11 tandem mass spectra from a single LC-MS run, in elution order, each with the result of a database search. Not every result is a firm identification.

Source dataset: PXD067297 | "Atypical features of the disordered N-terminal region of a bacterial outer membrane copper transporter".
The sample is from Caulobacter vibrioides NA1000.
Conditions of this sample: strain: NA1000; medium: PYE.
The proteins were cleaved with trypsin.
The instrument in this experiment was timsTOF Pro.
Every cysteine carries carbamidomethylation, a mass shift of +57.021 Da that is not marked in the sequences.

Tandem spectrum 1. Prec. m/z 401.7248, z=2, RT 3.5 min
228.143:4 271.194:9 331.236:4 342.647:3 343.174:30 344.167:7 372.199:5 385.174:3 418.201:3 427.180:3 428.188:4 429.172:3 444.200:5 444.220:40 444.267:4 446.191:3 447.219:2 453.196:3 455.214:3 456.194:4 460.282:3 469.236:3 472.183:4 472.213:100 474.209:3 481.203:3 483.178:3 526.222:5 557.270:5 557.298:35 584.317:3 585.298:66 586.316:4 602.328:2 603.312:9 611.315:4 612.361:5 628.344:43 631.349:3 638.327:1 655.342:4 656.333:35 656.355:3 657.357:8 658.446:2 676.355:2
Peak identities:
  331.236 y3 +LAK
  460.282 y4 +E
  228.143 b2 +AR
  343.174 b3 +D
  472.213 b4 +E
  585.298 b5 +L
  656.333 b6 +A
  557.298 y5-H2O
  638.327 b6-H2O
  444.220 a4
  628.344 a6
Candidate sequences:
#1 ARDELAK [fairly high, 90%]
Elemental formula: C33H59N11O12
Source protein: PspA/IM30 family regulatory protein (CCNA_02447, A0A0H3CC43)
Location: 45-51
Order not fixed by the main ion series: A1-R2

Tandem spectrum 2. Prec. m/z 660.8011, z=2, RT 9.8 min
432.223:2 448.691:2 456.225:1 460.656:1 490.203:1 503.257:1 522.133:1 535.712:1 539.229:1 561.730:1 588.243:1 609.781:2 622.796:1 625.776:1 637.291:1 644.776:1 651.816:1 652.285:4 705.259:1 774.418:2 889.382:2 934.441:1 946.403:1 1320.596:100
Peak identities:
  432.223 y5
  503.257 y6 +A
  934.441 y10
  705.259 b6
  889.382 b8 +LA
  946.403 b9 +G
  652.285 prec-NH3^2
  1320.596 prec
Candidate sequences:
#1 RDDCTGLAGGGNK [fairly high, 90%]
Elemental formula: C50H85N19O21S
Source protein: D-cysteine desulfhydrase (CCNA_02112, A0A0H3CB47)
Location: 36-48
Order not fixed by the main ion series: R1-D3, C4-G6, G10-K13

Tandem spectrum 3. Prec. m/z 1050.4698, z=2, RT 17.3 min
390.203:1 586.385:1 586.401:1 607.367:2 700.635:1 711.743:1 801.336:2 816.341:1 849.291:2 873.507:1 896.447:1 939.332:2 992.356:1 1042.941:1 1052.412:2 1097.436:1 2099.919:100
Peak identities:
  390.203 y4
  816.341 y7 +HCE
  896.447 b9
  2099.919 prec
Candidate sequences:
#1 TGVLEGTTHVCEHCEGTGR [low, 60%]

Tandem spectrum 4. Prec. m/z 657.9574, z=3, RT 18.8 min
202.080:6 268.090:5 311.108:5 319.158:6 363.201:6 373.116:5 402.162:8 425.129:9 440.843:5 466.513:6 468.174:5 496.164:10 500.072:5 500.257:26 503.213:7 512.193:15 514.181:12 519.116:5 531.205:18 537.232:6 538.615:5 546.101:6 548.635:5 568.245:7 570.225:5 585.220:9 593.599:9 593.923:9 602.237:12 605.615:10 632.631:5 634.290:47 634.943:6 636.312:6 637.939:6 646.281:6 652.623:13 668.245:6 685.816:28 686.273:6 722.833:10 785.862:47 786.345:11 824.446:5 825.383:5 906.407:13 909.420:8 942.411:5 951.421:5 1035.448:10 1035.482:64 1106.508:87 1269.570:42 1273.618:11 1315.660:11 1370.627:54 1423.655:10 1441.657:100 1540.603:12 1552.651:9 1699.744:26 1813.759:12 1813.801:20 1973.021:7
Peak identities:
  363.201 y3 +STR
  500.257 y4 +H
  319.158 y5^2 +H
  1035.482 y8 +PDW
  1106.508 y9 +A
  1269.570 y10 +Y
  1370.627 y11 +T
  685.816 y11^2
  1441.657 y12 +A
  785.862 y13^2 +E
  1699.744 y14 +E
  1813.801 y15 +N
  402.162 b4
  531.205 b5 +E
  602.237 b6 +A
  1423.655 y12-H2O
  942.411 y16-NH3^2
  514.181 b5-NH3
  585.220 b6-NH3
  686.273 b7-NH3
  503.213 a5
Candidate sequences:
#1 ASNEEATYAPDWHHSTR [high, 99%]
Elemental formula: C84H118N26O30
Source protein: Ubiquinol oxidase subunit 2 (qoxA, A0A0H3C994)
Location: 75-91
Order not fixed by the main ion series: A1-S2, P10-W12, S15-R17

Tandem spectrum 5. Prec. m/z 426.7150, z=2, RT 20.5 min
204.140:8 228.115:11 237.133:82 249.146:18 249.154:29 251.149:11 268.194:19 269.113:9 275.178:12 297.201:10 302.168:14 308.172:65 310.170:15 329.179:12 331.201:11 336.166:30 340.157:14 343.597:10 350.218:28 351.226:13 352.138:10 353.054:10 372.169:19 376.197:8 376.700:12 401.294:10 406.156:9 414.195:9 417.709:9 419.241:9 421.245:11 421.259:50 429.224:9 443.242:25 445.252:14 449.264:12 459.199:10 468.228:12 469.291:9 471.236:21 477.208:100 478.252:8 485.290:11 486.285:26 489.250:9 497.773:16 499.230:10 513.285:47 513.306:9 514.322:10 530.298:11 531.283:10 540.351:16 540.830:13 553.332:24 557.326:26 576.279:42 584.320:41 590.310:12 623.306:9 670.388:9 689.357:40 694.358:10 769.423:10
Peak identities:
  531.283 y5
  694.358 y6 +Y
  513.285 y5-H2O
  417.709 prec-H2O^2
Candidate sequences:
#1 SAYGALDR [fairly high, 90%]
Elemental formula: C36H57N11O13
Source protein: Stalk cross-band protein StpA (stpA, A0A0H3CCF8)
Location: 164-171
Order not fixed by the main ion series: S1-A2, G4-R8

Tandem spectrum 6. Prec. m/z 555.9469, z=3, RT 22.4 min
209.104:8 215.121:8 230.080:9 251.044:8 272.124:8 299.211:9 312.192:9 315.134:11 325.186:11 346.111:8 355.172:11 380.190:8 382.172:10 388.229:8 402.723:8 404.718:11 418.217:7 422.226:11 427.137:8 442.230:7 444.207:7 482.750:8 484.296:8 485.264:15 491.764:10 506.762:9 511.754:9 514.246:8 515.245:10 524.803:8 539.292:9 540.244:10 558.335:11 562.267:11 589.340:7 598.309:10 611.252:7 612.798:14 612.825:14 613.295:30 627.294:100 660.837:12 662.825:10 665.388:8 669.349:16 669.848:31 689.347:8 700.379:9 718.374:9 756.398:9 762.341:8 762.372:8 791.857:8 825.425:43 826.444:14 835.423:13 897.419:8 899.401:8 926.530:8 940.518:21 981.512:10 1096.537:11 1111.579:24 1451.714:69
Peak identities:
  627.294 y6
  825.425 y8 +VV
  981.512 y10 +GV
  1096.537 y11 +D
  612.798 y13^2 +GA
  669.349 y14^2 +I
  762.372 y16^2 +AD
  442.230 b5
  689.347 b15^2
  355.172 y7-NH3^2
  482.750 y10-NH3^2
  660.837 y14-NH3^2
  272.124 DGV internal
Candidate sequences:
#1 AAADIGADGVVVSNHGGR [fairly high, 90%]
Elemental formula: C68H112N24O25
Source protein: L-lactate dehydrogenase (lldD, B8H3Q5)
Location: 261-278
Order not fixed by the main ion series: A3-D4, G6-A7, G9-V10, S13-H15, G16-R18

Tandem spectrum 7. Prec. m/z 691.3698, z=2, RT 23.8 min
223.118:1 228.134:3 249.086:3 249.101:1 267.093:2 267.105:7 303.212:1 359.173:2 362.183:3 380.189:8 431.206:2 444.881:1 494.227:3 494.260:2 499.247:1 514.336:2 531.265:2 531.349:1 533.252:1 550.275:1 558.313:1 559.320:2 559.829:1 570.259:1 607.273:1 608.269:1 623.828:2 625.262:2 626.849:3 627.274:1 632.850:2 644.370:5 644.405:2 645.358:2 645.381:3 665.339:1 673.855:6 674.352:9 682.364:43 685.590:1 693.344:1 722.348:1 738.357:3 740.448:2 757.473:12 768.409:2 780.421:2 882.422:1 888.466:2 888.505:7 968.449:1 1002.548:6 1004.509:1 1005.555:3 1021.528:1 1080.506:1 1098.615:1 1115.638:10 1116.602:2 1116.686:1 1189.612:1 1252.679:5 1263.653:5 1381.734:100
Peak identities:
  303.212 y2 +KR
  757.473 y6
  888.505 y7 +M
  1002.548 y8 +N
  1115.638 y9 +L
  558.313 y9^2
  1252.679 y10 +H
  626.849 y10^2
  267.105 b2 +EH
  380.189 b3 +L
  494.227 b4 +N
  738.357 b6 +ML
  740.448 y6-NH3
  1098.615 y9-NH3
  249.101 b2-H2O
  362.183 b3-H2O
  607.273 b5-H2O
  531.265 b9-H2O^2
  1189.612 b10-H2O
  682.364 prec-H2O^2
  1381.734 prec
  359.173 LNM internal
Candidate sequences:
#1 EHLNMLNNLKR [high, 99%]
Elemental formula: C58H100N20O17S
Source protein: Sec translocon accessory complex subunit YajC (CCNA_02071, A0A0H3CB17)
Location: 37-47
Order not fixed by the main ion series: N7-L9, K10-R11

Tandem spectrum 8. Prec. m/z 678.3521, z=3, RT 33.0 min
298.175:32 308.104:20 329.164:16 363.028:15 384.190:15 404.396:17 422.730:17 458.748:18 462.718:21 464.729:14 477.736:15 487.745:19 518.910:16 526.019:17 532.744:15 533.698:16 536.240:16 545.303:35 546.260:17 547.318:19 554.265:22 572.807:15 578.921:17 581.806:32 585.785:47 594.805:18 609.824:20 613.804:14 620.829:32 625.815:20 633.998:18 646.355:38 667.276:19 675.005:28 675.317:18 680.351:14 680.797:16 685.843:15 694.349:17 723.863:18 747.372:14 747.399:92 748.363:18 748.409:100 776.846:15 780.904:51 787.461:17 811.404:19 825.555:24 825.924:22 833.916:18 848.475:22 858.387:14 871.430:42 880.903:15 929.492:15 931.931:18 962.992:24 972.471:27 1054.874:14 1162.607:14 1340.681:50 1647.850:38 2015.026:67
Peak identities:
  545.303 y5
  646.355 y6 +T
  747.399 y7 +T
  1162.607 y11
  581.806 y11^2
  675.317 b6
  871.430 b8 +PV
  972.471 b9 +T
  694.349 b13^2
  929.492 y9-H2O
  572.807 y11-H2O^2
  477.736 b9-H2O^2
  585.785 b11-NH3^2
  685.843 b13-NH3^2
  298.175 PVT internal
Candidate sequences:
#1 TGCKLDPVTNTVTTPPGFK [fairly high, 90%]
Elemental formula: C89H145N23O29S
Source protein: 3-methylmercaptopropionyl-CoA dehydrogenase (CCNA_00078, A0A0H3C3Q3)
Location: 62-80
Order not fixed by the main ion series: T1-D6, P7-V8, N10-V12, P15-K19

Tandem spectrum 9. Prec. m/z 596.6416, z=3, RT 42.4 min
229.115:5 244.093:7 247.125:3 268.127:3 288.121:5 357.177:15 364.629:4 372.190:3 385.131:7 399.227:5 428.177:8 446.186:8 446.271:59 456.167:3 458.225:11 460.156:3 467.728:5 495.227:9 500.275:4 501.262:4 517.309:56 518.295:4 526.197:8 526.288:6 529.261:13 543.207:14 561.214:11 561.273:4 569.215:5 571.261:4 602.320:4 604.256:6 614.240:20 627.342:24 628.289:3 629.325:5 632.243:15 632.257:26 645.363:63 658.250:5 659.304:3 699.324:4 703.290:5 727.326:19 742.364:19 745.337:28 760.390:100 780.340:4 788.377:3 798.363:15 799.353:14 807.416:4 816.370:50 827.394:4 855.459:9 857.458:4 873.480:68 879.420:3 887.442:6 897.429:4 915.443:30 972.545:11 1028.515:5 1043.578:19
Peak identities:
  446.271 y4
  517.309 y5 +A
  645.363 y6 +Q
  760.390 y7 +D
  873.480 y8 +L
  972.545 y9 +V
  1043.578 y10 +A
  288.121 b3 +TGE
  446.186 b5 +TG
  561.214 b6 +D
  632.257 b7 +A
  745.337 b8 +I
  816.370 b9 +A
  915.443 b10 +V
  1028.515 b11 +L
  500.275 y5-NH3
  372.190 y7-NH3^2
  855.459 y8-H2O
  428.177 b5-H2O
  543.207 b6-H2O
  614.240 b7-H2O
  727.326 b8-H2O
  798.363 b9-H2O
  897.429 b10-H2O
  604.256 a7
  788.377 a9
  887.442 a10
  244.093 DQ internal
  357.177 LDQ internal
Candidate sequences:
#1 TGETGDAIAVLDQAGTLR [high, 99%]
Elemental formula: C74H126N22O29
Source protein: Autotransporter protein (CCNA_00290, A0A0H3C5K7)
Location: 457-474
Order not fixed by the main ion series: T1-E3, T4-G5, G15-R18

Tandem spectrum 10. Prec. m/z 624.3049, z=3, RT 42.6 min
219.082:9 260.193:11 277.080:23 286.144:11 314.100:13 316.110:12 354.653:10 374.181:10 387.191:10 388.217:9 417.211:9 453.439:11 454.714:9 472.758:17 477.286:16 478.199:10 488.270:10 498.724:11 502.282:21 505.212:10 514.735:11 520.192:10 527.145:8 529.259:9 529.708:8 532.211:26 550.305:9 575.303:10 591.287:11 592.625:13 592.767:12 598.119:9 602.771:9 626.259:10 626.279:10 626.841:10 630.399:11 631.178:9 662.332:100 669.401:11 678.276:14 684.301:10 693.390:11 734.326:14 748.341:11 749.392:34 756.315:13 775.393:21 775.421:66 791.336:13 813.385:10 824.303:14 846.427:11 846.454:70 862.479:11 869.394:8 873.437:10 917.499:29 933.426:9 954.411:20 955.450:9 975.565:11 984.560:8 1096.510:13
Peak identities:
  260.193 y2 +LK
  575.303 y5 +DEA
  662.332 y6 +S
  775.421 y7 +L
  388.217 y7^2
  846.454 y8 +A
  917.499 y9 +A
  591.287 b5
  954.411 b8 +AEY
  1096.510 b10 +AA
  813.385 y15-H2O^2
  387.191 ALSD internal
Candidate sequences:
#1 INAYEAEYAALSDEALK [fairly high, 90%]
Elemental formula: C83H127N19O30
Source protein: Protein translocase subunit SecA (secA, B8H392)
Location: 27-43
Order not fixed by the main ion series: I1-E5, A6-Y8, D13-A15, L16-K17

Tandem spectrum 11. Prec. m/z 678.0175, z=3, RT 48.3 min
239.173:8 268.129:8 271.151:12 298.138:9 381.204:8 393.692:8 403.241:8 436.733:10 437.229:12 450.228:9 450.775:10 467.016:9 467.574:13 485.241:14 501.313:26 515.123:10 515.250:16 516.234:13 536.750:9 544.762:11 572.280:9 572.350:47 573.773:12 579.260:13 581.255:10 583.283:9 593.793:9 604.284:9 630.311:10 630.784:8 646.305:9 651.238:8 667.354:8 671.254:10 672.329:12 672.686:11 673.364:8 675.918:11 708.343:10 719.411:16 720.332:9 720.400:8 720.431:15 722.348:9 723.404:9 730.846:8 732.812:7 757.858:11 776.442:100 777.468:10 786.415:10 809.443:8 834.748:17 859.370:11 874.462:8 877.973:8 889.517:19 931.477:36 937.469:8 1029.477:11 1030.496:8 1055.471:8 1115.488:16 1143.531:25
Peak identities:
  501.313 y4
  572.350 y5 +A
  719.411 y6 +F
  776.442 y7 +G
  889.517 y8 +L
  809.443 y14^2
  931.477 y16^2 +DE
  1029.477 b9
  515.250 b9^2
  1143.531 b10 +N
  730.846 b13^2 +LGF
  271.151 y2-H2O
  268.129 b3-H2O
  722.348 b13-NH3^2
  757.858 b14-NH3^2
Candidate sequences:
#1 AVDERDTLENLGFAVLNR [fairly high, 90%]
Elemental formula: C87H142N26O30
Source protein: Peptidase, M16 family (CCNA_02721, A0A0H3CCX1)
Location: 339-356
Order not fixed by the main ion series: A1-V2, D3-E4, R5-E9, V15-R18